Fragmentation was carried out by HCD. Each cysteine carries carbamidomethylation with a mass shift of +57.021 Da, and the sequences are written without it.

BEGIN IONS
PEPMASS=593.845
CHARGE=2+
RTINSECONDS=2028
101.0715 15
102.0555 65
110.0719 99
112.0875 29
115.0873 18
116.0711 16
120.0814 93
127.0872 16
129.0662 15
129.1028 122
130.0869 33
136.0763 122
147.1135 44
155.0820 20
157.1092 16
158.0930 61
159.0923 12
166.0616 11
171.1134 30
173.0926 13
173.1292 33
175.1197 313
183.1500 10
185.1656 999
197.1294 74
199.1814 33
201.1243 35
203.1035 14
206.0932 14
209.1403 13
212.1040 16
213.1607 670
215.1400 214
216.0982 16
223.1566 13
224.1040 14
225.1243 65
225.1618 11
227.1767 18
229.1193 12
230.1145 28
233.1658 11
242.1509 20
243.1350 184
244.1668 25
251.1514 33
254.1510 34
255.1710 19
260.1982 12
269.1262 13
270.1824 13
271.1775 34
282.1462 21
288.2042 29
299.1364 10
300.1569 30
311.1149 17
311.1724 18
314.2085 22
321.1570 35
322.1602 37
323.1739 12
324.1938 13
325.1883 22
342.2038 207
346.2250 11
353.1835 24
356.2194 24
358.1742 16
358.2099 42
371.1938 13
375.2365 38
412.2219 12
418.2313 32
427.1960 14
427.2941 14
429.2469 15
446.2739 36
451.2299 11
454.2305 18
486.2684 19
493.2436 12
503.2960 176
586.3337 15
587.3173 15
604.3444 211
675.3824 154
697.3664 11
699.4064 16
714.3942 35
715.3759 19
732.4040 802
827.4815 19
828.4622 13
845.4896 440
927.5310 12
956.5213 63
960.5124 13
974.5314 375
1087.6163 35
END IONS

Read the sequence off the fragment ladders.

Charge 2+ and m/z 593.845 put the neutral mass of the precursor at 1185.675 Da.

y series, C-terminal residue first, counted from water plus a proton (19.018):
y1 175.1197: +156.1019 = R
y2 288.2042: +113.0845 = L/I
y3 375.2365: +87.0323 = S
y4 446.2739: +71.0374 = A
y5 503.2960: +57.0221 = G
y6 604.3444: +101.0484 = T
y7 675.3824: +71.0380 = A
y8 732.4040: +57.0216 = G
y9 845.4896: +113.0856 = L/I
y10 974.5314: +129.0418 = E
y11 1087.6163: +113.0849 = L/I
Last y -> MH+ (whole peptide): 99.07 = V

b series, reading in from the N-terminus, initial value a proton (1.007):
b2 213.1607: +212.1534 = a gap (could be L/I + V, in either order)
b3 342.2038: +129.0431 = E

Match: VLELGATGASLR, calculated mass 1185.672 Da. The steps do not tell L from I, so the letters chosen there are not shown by the ladders.

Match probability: 99%
Peak annotations:
int(GA-CO) 101.0715
imm(E) 102.0555
imm(R-NH3) 112.0875
int(GA) 129.0662
int(AT-H2O) 155.0820
y1-H2O 157.1092
y1-NH3 158.0930
int(LG) 171.1134
int(AT) 173.0926
int(SL-CO) 173.1292
y1 175.1197
a2 185.1656
int(SL) 201.1243
int(GAT-H2O) 212.1040
b2 213.1607
int(LE-CO) 215.1400
int(GAS) 216.0982
int(LE-H2O) 225.1243
int(GAT) 230.1145
int(LGA) 242.1509
int(LE) 243.1350
y2-NH3 271.1775
int(ELG-H2O) 282.1462
y2 288.2042
int(ELG) 300.1569
a3 314.2085
b3-H2O 324.1938
b3 342.2038
int(LEL) 356.2194
y3-NH3 358.2099
int(ELGA) 371.1938
y3 375.2365
y4-NH3 429.2469
y4 446.2739
y5-NH3 486.2684
y5 503.2960
y6-H2O 586.3337
y6-NH3 587.3173
y6 604.3444
y7 675.3824
y8-H2O 714.3942
y8-NH3 715.3759
y8 732.4040
y9-H2O 827.4815
y9-NH3 828.4622
y9 845.4896
y10-H2O 956.5213
y10 974.5314
y11 1087.6163